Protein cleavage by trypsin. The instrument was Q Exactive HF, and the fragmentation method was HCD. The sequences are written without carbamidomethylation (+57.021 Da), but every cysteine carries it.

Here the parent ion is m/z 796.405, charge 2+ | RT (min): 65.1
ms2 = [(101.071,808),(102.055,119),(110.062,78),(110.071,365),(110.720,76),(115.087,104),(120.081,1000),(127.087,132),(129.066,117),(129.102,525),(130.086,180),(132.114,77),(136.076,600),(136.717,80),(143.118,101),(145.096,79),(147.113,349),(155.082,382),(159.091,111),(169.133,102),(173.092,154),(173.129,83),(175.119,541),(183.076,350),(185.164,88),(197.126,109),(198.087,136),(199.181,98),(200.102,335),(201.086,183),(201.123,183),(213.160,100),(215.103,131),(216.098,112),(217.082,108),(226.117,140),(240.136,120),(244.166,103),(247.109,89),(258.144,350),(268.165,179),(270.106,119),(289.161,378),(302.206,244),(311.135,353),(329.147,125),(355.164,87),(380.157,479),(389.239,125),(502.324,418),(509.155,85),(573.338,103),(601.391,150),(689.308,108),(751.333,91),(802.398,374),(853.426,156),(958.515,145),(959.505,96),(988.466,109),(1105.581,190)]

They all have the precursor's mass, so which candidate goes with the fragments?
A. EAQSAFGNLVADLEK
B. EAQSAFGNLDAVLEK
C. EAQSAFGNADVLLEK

C fits best.

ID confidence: 99%
Fragment assignments: y1 147.11, y3 389.24, y4 502.32, y5 601.39, y9 958.52, y10 1105.58, b2 201.09, b3 329.15, y1-H2O 129.10, y1-NH3 130.09, y2-H2O 258.14, b2-H2O 183.08, b3-H2O 311.14, a1 102.06, a2 173.09, imm. Q 101.07, imm. F 120.08